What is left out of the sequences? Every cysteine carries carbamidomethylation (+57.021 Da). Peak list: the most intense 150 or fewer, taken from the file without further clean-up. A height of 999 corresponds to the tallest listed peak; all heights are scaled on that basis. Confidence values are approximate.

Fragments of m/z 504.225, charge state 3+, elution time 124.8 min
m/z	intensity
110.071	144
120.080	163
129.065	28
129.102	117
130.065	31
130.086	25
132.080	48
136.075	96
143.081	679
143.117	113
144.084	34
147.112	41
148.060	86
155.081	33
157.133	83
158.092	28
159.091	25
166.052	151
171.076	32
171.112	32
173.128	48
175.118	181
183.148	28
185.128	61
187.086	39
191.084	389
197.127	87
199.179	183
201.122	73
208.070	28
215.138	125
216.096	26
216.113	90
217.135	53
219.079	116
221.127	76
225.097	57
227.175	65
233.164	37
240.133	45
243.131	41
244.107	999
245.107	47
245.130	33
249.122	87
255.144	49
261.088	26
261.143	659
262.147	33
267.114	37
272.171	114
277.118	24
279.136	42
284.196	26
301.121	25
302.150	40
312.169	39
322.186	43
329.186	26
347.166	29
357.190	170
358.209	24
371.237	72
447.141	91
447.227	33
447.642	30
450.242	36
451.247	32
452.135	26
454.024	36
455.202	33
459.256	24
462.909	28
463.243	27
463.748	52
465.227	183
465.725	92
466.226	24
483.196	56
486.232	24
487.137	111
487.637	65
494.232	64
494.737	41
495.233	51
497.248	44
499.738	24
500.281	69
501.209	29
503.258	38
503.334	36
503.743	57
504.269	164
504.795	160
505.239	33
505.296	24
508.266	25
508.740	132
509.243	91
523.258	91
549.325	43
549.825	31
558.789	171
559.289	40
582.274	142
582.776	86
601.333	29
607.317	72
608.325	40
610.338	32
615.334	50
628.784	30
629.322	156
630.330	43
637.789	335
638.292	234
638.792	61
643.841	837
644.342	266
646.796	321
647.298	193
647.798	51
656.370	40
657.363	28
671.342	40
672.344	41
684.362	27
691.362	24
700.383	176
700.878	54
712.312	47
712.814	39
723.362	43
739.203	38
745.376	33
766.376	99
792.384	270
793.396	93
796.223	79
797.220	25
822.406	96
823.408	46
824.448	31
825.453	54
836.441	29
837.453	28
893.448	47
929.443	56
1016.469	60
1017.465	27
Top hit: SMEFSHYEEVPR - very high
Modifications: none
Theoretical neutral mass: 1509.6558 Da
Share of listed intensity explained: 30%
Neutral mass: 1509.653 Da
Termini: one end was not made by the enzyme
Assignments: [(110.071, "imm H"), (120.080, "imm F"), (136.075, "imm Y"), (158.092, "y1-NH3"), (175.118, "y1"), (191.084, "a2"), (219.079, "b2"), (255.144, "y2-NH3"), (272.171, "y2"), (371.237, "y3"), (465.227, "y7^2"), (465.725, "y7^2 13C"), (466.226, "y7^2 13C2"), (499.738, "y8-H2O^2"), (500.281, "y4"), (501.209, "EFSH internal"), (508.740, "y8^2"), (509.243, "y8^2 13C"), (582.274, "y9^2"), (582.776, "y9^2 13C"), (629.322, "y5"), (630.330, "y5 13C"), (637.789, "y10-H2O^2"), (638.292, "y10-H2O^2 13C"), (638.792, "y10-H2O^2 13C2"), (646.796, "y10^2"), (647.298, "y10^2 13C"), (647.798, "y10^2 13C2"), (712.312, "y11^2"), (712.814, "y11^2 13C"), (792.384, "y6"), (929.443, "y7"), (1016.469, "y8"), (1017.465, "y8 13C")]

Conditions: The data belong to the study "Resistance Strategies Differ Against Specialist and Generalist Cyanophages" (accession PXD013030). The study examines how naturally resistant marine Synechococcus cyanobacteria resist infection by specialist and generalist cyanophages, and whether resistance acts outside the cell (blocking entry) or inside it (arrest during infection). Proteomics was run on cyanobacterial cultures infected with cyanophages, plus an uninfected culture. Proteolytic enzyme: trypsin. Peptides were fragmented with HCD and the spectra were recorded on Q Exactive.